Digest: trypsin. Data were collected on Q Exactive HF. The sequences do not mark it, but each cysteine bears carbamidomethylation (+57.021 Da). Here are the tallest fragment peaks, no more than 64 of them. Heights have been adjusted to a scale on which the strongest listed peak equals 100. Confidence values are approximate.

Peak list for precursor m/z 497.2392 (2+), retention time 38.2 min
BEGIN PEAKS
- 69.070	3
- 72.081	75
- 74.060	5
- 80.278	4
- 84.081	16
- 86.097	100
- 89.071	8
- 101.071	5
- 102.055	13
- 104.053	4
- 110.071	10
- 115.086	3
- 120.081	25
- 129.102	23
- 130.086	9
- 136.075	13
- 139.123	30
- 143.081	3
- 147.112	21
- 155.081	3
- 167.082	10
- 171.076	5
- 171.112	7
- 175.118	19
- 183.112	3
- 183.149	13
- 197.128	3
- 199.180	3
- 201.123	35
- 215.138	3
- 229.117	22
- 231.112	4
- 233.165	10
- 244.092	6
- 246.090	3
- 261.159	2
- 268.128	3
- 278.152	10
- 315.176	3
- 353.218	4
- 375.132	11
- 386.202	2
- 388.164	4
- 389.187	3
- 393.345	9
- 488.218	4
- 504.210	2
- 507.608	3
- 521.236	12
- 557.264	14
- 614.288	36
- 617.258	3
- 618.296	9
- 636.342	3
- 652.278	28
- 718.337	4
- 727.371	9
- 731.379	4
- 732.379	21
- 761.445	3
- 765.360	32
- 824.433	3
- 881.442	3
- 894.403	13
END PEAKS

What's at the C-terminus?
K = lysine.

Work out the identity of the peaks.
72.081,Imm-V
84.081,Imm-K-NH3
86.097,Imm-L/I
102.055,Imm-E
104.053,Imm-M
129.102,y1-H2O
130.086,y1-NH3
147.112,y1
201.123,a2
229.117,b2
244.092,internal NE
246.090,internal MN
278.152,y2
375.132,internal MNE
389.187,y3-H2O
488.218,internal EIMN
504.210,y4-NH3
521.236,y4
652.278,y5
765.360,y6
894.403,y7

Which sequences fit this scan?
  VEIMNEMK	almost certain, 99%

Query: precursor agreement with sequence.
Calculation gives m/z 497.2408, hence an error of -3.3 ppm.

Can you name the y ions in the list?
y1, y2, y4, y5, y6 and y7.

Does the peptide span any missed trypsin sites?
None present.

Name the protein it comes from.
200-kDa GPI-anchored surface glycoprotein (A0A3Q0KCT5), residues 1237 to 1244 (other genes whose proteins hold it: 1).